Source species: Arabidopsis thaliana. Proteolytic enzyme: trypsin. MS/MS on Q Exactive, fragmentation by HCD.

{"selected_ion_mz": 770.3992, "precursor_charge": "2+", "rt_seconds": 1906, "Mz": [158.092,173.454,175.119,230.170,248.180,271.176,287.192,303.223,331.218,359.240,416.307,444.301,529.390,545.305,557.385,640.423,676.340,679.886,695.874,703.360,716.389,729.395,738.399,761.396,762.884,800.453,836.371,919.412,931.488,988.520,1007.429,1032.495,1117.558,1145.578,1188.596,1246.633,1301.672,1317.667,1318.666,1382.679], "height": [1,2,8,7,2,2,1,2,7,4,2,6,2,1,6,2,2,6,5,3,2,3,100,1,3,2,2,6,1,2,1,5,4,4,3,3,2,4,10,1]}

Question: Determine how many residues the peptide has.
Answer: 11 residues in total.

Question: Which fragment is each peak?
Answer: 175.119: y1, 359.240: y3, 545.305: y5, 676.340: y6, 836.371: y7, 331.218: b1, 444.301: b2, 557.385: b3, 158.092: y1-NH3, 271.176: y2-NH3, 919.412: y8-CH4SO, 1032.495: y9-CH4SO, 1145.578: y10-CH4SO, 640.423: b4-CH4SO, 800.453: b5-CH4SO, 931.488: b6-CH4SO, 988.520: b7-CH4SO, 1117.558: b8-CH4SO, 1188.596: b9-CH4SO, 1301.672: b10-CH4SO, 303.223: a1, 416.307: a2, 529.390: a3, 738.399: parent-CH4SO++, 761.396: parent-H2O++, 230.170: whole tag

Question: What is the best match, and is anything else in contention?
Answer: [TMT6plex]-TLLM[Oxidation]C[Carbamidomethyl]MGEALR [99%]